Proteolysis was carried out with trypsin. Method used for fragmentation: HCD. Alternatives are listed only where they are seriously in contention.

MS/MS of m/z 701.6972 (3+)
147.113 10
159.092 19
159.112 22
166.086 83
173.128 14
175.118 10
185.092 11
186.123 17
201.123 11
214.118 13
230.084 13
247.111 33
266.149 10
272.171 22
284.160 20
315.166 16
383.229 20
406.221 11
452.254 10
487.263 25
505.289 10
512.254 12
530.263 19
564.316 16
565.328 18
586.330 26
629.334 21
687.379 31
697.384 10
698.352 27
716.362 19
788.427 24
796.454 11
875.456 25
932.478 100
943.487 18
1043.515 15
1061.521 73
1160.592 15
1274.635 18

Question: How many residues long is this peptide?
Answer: It has 20 residues.

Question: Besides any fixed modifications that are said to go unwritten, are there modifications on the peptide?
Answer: Yes, specifically oxidation on M2.

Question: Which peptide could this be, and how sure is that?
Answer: VM[Oxidation]PSVVSINVEGSTTVNTPR
Match probability: 99%

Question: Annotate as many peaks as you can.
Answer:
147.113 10 ?
159.092 19 ?
159.112 22 ?
166.086 83 ?
173.128 14 internal SI-CO
175.118 10 y1
185.092 11 internal PS
186.123 17 internal NV-CO
201.123 11 internal SI
214.118 13 internal NV
230.084 13 ?
247.111 33 b2
266.149 10 internal PSV-H2O
272.171 22 y2
284.160 20 internal PSV
315.166 16 internal SIN
383.229 20 internal PSVV
406.221 11 ?
452.254 10 ?
487.263 25 y4
505.289 10 ?
512.254 12 b5-H2O
530.263 19 b5
564.316 16 ?
565.328 18 ?
586.330 26 y5
629.334 21 b6
687.379 31 y6
697.384 10 ?
698.352 27 b7-H2O
716.362 19 b7
788.427 24 y7
796.454 11 ?
875.456 25 y8
932.478 100 y9
943.487 18 b9
1043.515 15 y10-H2O
1061.521 73 y10
1160.592 15 y11
1274.635 18 y12

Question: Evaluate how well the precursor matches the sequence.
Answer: Calc. m/z 701.6965, error +1.0 ppm.

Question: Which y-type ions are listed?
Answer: y1, y2, y4, y5, y6, y7, y8, y9, y10, y11 and y12.

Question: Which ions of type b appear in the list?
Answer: b2, b5, b6, b7 and b9.

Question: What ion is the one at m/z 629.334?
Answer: For m/z 629.334, the assignment is b6: the first 6 residues (VMPSVV), charge 1+.